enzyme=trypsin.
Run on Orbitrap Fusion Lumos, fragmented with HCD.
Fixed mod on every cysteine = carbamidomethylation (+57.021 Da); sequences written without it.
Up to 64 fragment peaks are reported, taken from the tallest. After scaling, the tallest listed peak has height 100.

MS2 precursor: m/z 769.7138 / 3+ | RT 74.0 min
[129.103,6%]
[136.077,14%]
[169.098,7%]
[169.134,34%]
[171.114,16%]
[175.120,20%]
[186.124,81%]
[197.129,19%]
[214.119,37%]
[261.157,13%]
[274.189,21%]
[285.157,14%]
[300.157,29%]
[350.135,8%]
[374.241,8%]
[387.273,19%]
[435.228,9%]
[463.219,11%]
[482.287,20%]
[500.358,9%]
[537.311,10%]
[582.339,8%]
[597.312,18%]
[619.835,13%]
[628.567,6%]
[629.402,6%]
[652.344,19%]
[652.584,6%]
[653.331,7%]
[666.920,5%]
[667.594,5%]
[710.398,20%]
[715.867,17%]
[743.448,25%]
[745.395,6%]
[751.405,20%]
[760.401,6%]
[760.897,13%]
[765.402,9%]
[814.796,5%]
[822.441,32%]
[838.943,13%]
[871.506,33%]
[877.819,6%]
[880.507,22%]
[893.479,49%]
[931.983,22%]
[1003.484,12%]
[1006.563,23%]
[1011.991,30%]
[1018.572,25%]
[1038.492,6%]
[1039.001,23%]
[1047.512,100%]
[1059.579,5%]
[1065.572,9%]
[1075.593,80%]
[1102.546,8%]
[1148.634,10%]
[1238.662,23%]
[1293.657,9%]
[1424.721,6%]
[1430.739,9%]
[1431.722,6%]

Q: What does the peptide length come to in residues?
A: Residue count: 20.

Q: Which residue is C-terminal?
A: Arginine (R)

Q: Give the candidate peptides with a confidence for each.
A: NVACWFVHNNGQGLIDGIHR
Chance of being right: 0.99
Not ruled out: none

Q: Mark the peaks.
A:
mz,ion
175.120,y_1
186.124,a_2
214.119,b_2
285.157,b_3
482.287,y_4
597.312,y_5
710.398,y_6
715.867,y_13++
765.402,y_14++
838.943,y_15++
880.507,y_8
931.983,y_16++
1003.484,y_17-NH3++
1011.991,y_17++
1038.492,y_18-H2O++
1039.001,y_18-NH3++
1047.512,y_18++
1065.572,y_10
1293.657,y_12
1430.739,y_13
Probable second peptide in the scan: LGEYGFQNELIVR (2+), giving b_2 171.114, y_2 274.189, b_3 300.157, y_3 387.273, b_4 463.219, y_4 500.358, y_5 629.402, y_6 743.448, y_7 871.506, y_8 1018.572, y_9 1075.593, y_10 1238.662, y_12 1424.721